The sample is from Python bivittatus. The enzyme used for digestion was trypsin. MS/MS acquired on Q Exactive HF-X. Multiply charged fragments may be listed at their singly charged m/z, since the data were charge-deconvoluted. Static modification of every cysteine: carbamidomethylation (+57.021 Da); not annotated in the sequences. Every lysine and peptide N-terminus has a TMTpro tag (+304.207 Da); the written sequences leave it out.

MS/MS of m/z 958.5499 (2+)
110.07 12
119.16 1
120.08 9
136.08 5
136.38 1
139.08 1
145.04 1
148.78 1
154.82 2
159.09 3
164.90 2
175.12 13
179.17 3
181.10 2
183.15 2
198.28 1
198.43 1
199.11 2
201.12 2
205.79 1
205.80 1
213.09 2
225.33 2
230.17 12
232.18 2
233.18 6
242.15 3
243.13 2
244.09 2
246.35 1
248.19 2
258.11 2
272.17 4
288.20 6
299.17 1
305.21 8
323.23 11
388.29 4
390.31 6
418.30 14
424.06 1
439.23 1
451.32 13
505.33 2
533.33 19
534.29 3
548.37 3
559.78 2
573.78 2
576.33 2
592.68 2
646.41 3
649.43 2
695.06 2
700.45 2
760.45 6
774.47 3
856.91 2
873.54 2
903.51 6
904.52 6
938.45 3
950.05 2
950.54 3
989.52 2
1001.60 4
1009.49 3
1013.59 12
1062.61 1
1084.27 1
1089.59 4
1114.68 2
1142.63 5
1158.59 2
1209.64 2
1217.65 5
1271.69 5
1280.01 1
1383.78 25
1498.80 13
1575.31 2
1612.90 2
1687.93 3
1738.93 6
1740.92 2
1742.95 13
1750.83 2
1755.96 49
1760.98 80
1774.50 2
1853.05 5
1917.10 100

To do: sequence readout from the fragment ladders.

The uncharged mass of the precursor at m/z 958.5499 (2+) is 1915.085 Da.

y ladder as read from the C-terminus, with water plus a proton (19.018) as the base:
y1 175.12: +156.10 = R
y2 288.20: +113.08 = L/I
y(n) 1013.59: +725.39 = a gap, not read here
y(n) 1142.63: +129.04 = E
y(n) 1383.78: +241.15 = tentatively L/I + Q, order unknown
y(n) 1498.80: +115.02 = D
Interval from the last y ion to the full peptide (MH+): 417.29 = L/I with the terminal +304.21

From the N-terminus, the b series, with one proton (1.007) as its origin:
b1 418.30: +417.29 = L/I with the terminal +304.21
b2 533.33: +115.03 = D
b3 646.41: +113.08 = L/I
b4 774.47: +128.06 = Q
b5 903.51: +129.04 = E
b6 1089.59: +186.08 = W
b7 1217.65: +128.06 = Q

Given the precursor mass, the b ion at 1217.65 and the y ion at 288.20 break bonds that are 411.25 apart: a gap, not read here

Combined: LDLQEWQ{411.25}LR. These steps give only the mass of each gap. Leu and Ile weigh the same, so both are written L.

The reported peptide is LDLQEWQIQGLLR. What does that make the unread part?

411.25: IQGL, 411.248 by calculation
Total: 1915.085 Da calculated, 1915.085 Da from the precursor.

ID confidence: very strong
Peak labels: [(159.09, "W immonium"), (175.12, "y1"), (288.20, "y2"), (299.17, "internal-IQG"), (305.21, "intact tag"), (390.31, "a1"), (418.30, "b1"), (505.33, "a2"), (533.33, "b2"), (646.41, "b3"), (774.47, "b4"), (903.51, "b5"), (904.52, "b5 isotope"), (1013.59, "y8"), (1089.59, "b6"), (1142.63, "y9"), (1217.65, "b7"), (1383.78, "y11"), (1498.80, "y12")]